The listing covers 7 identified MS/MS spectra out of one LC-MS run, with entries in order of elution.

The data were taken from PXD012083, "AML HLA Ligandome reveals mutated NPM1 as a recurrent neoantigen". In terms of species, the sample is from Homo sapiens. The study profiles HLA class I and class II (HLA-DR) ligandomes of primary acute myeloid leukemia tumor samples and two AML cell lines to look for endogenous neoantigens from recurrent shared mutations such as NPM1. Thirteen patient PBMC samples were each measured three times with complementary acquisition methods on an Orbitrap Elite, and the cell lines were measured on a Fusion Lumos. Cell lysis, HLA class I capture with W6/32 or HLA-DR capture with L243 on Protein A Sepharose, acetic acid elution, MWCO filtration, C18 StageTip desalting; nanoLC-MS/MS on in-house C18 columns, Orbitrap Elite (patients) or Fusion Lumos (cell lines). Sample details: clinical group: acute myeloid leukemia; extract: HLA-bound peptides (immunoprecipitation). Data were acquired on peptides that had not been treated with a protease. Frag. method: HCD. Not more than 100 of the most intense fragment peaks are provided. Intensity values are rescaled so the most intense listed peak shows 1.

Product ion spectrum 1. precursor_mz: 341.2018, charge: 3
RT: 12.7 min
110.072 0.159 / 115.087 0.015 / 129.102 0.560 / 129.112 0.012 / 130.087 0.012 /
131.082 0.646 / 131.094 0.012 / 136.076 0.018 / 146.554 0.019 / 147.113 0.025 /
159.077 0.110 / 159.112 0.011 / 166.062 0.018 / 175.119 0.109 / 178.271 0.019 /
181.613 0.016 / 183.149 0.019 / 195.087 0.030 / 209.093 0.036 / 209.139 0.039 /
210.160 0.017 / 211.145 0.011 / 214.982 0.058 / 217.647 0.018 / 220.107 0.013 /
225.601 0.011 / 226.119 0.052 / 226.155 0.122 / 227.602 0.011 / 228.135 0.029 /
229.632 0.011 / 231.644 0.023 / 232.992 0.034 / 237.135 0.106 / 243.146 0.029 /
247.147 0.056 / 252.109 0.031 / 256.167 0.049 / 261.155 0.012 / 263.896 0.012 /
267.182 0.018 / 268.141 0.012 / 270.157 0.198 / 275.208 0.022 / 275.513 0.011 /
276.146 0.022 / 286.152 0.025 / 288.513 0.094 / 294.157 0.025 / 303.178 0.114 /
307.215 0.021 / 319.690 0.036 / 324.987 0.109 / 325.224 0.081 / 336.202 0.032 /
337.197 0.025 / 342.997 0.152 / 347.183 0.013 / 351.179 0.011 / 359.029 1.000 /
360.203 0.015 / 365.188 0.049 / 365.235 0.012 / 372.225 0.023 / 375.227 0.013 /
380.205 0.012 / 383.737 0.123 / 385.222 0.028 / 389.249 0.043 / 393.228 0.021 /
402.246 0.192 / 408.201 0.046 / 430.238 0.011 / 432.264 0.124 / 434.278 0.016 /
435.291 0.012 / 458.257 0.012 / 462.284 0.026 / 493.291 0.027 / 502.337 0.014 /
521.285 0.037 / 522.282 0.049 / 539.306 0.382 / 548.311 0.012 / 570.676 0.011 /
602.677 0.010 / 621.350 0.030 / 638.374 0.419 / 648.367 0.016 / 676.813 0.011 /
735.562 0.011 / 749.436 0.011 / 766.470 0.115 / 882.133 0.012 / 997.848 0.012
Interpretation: SAPKVHVQR
Reliability: 99%
Other candidates: none in contention
PTMs: none | Elemental formula: C44H76N16O12 | Error: +0.7 ppm | Matched intensity: 52% | Cleavages seen: 7 of 8
Peak identities:
110.072  Imm-H
129.112  Imm-R
131.082  a2
159.077  b2
175.119  y1
209.139  int VH-CO
226.155  int PK
228.135  a3
237.135  int VH
270.157  y4²⁺
286.152  y2-NH3
288.513  y7³⁺
303.178  y2
319.690  y5²⁺
325.224  int PKV
336.202  int VHV
375.227  y6-NH3²⁺
383.737  y6²⁺
385.222  y3-NH3
402.246  y3
432.264  y7²⁺
462.284  int PKVH
522.282  y4-NH3
539.306  y4
621.350  y5-NH3
638.374  y5
749.436  y6-NH3
766.470  y6

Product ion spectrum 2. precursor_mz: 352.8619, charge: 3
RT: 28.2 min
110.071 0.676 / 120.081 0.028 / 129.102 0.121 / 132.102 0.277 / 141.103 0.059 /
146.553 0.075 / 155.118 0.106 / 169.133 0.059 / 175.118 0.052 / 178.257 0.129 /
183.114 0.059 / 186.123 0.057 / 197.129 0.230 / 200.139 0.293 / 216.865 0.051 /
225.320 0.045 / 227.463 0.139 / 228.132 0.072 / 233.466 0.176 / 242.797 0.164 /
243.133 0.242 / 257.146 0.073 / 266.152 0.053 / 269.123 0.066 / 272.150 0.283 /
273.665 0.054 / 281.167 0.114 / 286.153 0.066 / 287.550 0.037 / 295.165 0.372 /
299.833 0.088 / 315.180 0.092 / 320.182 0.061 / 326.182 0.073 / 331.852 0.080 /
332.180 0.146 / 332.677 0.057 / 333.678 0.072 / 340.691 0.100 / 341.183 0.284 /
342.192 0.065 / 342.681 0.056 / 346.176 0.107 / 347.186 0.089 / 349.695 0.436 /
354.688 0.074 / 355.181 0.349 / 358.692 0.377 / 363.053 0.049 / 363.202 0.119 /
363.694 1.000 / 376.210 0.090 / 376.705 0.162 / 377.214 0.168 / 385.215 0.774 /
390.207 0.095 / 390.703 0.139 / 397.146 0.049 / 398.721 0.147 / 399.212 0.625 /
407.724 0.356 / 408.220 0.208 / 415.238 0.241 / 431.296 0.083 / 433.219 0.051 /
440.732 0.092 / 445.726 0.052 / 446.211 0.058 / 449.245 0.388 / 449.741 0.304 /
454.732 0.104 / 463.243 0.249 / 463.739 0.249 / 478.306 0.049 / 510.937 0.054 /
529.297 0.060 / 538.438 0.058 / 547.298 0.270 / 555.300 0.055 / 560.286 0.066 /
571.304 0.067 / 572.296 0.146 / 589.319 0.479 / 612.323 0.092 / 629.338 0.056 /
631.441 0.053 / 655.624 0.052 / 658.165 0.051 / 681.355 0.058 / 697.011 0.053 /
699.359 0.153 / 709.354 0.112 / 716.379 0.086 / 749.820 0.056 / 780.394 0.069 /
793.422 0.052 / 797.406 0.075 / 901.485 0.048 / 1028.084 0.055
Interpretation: ERFRHAQL
Reliability: 99%
Other candidates: none in contention
PTMs: none | Elemental formula: C46H73N17O12 | Error: +1.3 ppm | Matched intensity: 36% | Cleavages seen: 6 of 7
Peak identities:
110.071  Imm-H
120.081  Imm-F
132.102  y1
243.133  y2-NH3
269.123  b2-NH3
286.153  b2
295.165  b4²⁺
347.186  parent-NH3³⁺
354.688  b5-H2O²⁺
355.181  b5-NH3²⁺
363.694  b5²⁺
390.207  b6-H2O²⁺
390.703  b6-NH3²⁺
399.212  b6²⁺
433.219  b3
454.732  b7-NH3²⁺
463.243  b7²⁺
571.304  b4-H2O
572.296  b4-NH3
589.319  b4
709.354  b5-NH3
780.394  b6-NH3
797.406  b6

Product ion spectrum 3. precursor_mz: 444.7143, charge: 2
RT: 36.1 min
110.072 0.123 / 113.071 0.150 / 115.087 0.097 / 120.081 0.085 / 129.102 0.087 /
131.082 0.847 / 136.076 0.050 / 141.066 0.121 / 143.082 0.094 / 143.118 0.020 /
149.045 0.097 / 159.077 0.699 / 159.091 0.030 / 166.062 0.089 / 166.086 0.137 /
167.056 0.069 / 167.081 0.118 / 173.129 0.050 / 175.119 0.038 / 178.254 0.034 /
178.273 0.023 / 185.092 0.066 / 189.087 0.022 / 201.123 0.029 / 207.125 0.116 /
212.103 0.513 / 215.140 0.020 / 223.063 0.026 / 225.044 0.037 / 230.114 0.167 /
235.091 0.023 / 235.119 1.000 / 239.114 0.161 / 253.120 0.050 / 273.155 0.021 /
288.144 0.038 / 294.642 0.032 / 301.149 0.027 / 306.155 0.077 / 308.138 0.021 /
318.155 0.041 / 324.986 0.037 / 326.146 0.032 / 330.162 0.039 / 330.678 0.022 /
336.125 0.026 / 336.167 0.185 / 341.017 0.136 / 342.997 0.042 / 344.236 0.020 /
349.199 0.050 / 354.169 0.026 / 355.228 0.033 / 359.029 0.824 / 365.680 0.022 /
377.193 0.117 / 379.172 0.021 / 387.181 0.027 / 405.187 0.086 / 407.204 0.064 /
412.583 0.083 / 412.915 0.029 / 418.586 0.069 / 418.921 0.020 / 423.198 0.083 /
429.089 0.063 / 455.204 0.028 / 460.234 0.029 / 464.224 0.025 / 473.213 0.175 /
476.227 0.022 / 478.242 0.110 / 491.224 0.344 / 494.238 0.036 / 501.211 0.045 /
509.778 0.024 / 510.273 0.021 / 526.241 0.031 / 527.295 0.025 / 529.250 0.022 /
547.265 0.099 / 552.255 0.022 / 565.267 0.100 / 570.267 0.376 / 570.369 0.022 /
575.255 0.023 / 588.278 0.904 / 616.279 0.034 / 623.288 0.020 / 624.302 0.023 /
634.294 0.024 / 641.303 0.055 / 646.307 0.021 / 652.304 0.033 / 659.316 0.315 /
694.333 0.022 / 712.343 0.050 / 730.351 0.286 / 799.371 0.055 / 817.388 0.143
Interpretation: ASAAPHTSF
Reliability: 99%
Other candidates: none in contention
PTMs: none | Elemental formula: C39H57N11O13 | Error: +0.4 ppm | Matched intensity: 69% | Cleavages seen: 8 of 8
Peak identities:
110.072  Imm-H
115.087  int AA-CO
120.081  Imm-F
131.082  a2
141.066  b2-H2O
143.082  int AA
159.077  b2
166.086  y1
189.087  int TS
207.125  int PH-CO
212.103  b3-H2O
230.114  b3
235.119  int PH
239.114  int HT
253.120  y2
273.155  a4
294.642  y5²⁺
301.149  b4
306.155  int APH
308.138  int HTS-H2O
318.155  int PHT-H2O
326.146  int HTS
330.162  y6²⁺
336.167  int PHT
354.169  y3
365.680  y7²⁺
377.193  int AAPH
407.204  int APHT
423.198  int PHTS
473.213  y4-H2O
491.224  y4
570.267  y5-H2O
588.278  y5
641.303  y6-H2O
659.316  y6
712.343  y7-H2O
730.351  y7
799.371  y8-H2O
817.388  y8

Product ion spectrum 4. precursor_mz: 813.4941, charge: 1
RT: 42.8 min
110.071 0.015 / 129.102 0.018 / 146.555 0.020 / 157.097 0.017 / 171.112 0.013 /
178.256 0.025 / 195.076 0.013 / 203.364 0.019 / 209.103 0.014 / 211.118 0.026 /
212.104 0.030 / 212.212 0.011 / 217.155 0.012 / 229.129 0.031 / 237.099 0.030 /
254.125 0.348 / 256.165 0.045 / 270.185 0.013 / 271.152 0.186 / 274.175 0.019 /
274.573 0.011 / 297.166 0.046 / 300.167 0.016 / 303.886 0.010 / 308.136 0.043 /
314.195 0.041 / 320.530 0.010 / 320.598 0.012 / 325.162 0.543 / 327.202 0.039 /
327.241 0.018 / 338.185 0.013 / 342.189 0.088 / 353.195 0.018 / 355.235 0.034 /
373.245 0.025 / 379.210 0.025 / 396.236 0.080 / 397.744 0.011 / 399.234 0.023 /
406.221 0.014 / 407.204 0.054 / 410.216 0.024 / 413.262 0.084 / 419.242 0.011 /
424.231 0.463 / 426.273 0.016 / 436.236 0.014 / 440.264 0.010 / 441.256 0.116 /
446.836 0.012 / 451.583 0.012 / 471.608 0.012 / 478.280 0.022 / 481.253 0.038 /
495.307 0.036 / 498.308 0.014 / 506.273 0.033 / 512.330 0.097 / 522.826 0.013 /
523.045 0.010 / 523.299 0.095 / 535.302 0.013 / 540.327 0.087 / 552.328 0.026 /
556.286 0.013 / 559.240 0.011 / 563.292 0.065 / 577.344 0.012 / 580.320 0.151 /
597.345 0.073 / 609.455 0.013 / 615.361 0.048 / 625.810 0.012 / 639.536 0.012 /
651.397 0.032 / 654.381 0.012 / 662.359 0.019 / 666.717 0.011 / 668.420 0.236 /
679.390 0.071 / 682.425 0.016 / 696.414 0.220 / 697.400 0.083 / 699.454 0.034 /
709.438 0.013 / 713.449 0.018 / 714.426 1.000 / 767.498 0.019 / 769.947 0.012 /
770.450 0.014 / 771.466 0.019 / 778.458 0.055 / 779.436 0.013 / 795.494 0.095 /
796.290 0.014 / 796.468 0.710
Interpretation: NRAVVGVV
Reliability: 99%
Other candidates: none in contention
PTMs: none | Elemental formula: C35H64N12O10 | Error: -0.0 ppm | Matched intensity: 47% | Cleavages seen: 7 of 7
Peak identities:
217.155  y2
256.165  y3-H2O
271.152  b2
274.175  y3
314.195  a3
327.202  int AVVG
342.189  b3
355.235  y4-H2O
373.245  y4
413.262  a4
424.231  b4-NH3
441.256  b4
512.330  a5
523.299  b5-NH3
540.327  b5
580.320  b6-NH3
597.345  b6
668.420  a7
679.390  b7-NH3
682.425  y7-NH3
696.414  b7
699.454  y7
795.494  parent-H2O
796.468  parent-NH3

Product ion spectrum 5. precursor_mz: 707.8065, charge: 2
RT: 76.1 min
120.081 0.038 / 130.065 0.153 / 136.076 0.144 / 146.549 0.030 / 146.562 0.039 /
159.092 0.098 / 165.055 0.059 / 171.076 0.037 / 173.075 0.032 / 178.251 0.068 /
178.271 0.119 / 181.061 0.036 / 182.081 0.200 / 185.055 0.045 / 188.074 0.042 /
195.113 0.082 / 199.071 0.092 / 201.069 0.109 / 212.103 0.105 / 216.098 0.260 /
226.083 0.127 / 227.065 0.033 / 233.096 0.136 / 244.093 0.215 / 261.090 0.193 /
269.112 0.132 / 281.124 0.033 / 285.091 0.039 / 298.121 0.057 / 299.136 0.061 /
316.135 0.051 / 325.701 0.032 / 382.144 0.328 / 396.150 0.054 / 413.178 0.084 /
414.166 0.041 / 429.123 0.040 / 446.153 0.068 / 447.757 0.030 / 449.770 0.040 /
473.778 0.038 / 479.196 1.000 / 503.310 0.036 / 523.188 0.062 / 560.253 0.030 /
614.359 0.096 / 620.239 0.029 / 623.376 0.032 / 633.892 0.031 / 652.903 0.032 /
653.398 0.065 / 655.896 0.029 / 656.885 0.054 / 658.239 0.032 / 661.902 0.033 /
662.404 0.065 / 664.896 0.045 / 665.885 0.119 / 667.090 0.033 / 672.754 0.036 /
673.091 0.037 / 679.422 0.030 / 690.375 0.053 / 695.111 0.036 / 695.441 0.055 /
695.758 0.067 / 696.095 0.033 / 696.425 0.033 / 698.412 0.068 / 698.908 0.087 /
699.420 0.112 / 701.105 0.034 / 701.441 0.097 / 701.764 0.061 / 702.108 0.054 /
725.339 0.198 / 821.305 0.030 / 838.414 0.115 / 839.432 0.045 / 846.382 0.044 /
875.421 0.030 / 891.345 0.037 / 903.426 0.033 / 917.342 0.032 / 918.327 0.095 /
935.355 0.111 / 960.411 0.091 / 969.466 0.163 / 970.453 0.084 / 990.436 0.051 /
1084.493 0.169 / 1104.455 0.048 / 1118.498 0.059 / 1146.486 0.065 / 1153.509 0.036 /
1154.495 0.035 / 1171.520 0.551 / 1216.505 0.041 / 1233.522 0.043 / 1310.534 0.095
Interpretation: NESDMIRNWSY
Reliability: 99%
Other candidates: none in contention
PTMs: none | Elemental formula: C60H87N17O21S | Error: +0.1 ppm | Matched intensity: 34% | Cleavages seen: 9 of 10
Peak identities:
136.076  Imm-Y
159.092  Imm-W
182.081  y1
216.098  a2
226.083  b2-H2O
227.065  b2-NH3
244.093  b2
269.112  y2
429.123  b4-NH3
446.153  b4
725.339  y5
838.414  y6
846.382  b7
960.411  b8
969.466  y7
1084.493  y8
1118.498  a9
1146.486  b9
1153.509  y9-H2O
1154.495  y9-NH3
1171.520  y9
1216.505  b10-NH3
1233.522  b10

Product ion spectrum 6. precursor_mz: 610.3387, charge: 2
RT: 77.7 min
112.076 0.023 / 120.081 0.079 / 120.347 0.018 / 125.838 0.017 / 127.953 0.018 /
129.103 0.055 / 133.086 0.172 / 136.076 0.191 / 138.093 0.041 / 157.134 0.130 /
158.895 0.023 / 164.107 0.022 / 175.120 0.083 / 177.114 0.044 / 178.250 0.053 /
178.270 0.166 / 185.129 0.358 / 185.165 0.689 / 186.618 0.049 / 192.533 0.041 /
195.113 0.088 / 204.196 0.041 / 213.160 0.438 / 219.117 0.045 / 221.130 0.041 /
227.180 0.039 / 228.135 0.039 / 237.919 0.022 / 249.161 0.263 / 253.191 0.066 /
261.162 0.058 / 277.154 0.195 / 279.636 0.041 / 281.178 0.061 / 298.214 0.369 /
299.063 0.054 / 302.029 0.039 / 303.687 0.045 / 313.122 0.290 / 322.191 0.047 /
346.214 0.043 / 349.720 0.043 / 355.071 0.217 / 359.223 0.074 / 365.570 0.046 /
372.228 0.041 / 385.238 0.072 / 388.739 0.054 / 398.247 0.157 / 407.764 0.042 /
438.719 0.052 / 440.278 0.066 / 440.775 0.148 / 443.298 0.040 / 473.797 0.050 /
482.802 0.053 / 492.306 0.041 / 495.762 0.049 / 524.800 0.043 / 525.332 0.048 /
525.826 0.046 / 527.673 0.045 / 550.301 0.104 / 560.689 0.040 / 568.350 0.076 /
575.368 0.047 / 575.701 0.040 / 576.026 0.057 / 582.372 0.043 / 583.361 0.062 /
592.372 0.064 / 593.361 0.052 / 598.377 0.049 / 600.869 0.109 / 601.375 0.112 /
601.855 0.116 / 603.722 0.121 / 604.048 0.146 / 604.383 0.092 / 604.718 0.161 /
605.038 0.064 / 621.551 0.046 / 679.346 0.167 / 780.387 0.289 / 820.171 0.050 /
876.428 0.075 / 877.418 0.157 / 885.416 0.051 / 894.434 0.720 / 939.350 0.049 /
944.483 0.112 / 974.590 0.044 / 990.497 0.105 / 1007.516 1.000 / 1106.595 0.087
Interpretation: LVINTEEVFR
Reliability: 99%
Other candidates: none in contention
PTMs: none | Elemental formula: C55H90N14O17 | Error: +1.6 ppm | Matched intensity: 39% | Cleavages seen: 8 of 9
Peak identities:
120.081  Imm-F
175.120  y1
185.165  a2
213.160  b2
322.191  y2
438.719  y7-H2O²⁺
440.278  b4
550.301  y4
679.346  y5
780.387  y6
876.428  y7-H2O
877.418  y7-NH3
894.434  y7
990.497  y8-NH3
1007.516  y8
1106.595  y9

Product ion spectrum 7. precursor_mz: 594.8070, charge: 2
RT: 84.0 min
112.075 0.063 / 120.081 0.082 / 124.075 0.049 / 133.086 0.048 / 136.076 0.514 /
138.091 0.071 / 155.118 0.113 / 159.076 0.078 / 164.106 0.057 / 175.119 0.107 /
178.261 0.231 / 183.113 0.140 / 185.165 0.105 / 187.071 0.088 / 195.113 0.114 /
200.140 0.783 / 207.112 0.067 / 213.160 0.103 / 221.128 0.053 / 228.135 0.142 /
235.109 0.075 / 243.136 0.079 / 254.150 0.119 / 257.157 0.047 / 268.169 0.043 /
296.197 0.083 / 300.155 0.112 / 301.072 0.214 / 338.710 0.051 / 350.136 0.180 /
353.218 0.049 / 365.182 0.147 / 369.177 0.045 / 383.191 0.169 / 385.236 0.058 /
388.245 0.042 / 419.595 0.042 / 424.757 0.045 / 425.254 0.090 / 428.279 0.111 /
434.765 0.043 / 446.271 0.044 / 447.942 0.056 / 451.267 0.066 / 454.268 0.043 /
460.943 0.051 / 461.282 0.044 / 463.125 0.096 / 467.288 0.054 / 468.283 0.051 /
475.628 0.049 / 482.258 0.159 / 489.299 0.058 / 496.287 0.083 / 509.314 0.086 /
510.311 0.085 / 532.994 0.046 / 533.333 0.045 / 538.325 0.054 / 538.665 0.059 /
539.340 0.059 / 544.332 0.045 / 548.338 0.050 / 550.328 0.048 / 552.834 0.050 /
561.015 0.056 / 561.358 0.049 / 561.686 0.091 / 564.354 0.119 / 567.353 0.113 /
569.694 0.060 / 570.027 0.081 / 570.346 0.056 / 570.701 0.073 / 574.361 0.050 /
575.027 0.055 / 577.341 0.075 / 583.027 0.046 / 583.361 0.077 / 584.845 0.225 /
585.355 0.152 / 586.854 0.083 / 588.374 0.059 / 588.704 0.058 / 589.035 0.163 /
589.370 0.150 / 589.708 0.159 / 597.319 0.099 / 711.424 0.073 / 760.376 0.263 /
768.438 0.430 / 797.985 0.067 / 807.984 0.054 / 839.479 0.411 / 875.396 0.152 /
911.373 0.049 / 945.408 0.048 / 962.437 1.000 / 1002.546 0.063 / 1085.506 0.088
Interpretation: DAYAGFIIYR
Reliability: 99%
Other candidates: none in contention
PTMs: none | Elemental formula: C57H81N13O15 | Error: +1.6 ppm | Matched intensity: 20% | Cleavages seen: 7 of 9
Peak identities:
120.081  Imm-F
136.076  Imm-Y
159.076  a2
175.119  y1
187.071  b2
350.136  b3
451.267  y3
564.354  y4
711.424  y5
768.438  y6
839.479  y7
1002.546  y8